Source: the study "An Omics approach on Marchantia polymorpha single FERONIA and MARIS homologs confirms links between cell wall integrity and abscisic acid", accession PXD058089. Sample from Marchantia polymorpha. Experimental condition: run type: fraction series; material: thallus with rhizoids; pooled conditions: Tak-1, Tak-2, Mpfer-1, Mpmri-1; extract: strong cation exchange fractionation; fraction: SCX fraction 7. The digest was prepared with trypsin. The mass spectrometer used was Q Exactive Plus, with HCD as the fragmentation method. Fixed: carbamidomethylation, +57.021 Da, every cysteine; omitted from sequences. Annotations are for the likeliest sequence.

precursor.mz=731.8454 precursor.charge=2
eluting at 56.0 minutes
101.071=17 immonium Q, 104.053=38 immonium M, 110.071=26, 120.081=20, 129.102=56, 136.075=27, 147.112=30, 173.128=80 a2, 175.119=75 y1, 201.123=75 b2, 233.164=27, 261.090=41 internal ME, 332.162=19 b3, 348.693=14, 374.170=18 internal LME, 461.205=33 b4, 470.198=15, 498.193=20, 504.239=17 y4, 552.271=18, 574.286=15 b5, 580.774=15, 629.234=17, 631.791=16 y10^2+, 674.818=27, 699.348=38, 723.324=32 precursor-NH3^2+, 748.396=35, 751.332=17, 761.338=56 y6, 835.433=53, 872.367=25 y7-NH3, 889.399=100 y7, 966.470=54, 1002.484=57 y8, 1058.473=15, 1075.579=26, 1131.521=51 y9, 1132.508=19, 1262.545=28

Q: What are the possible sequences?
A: SLMEIQQEEAER
Probability correct: 0.99
Likely interfering peptide: DTSGHMSPIEFSR [z=2] - b5 498.193, b6 629.234, y6 748.396, y7 835.433, y8 966.470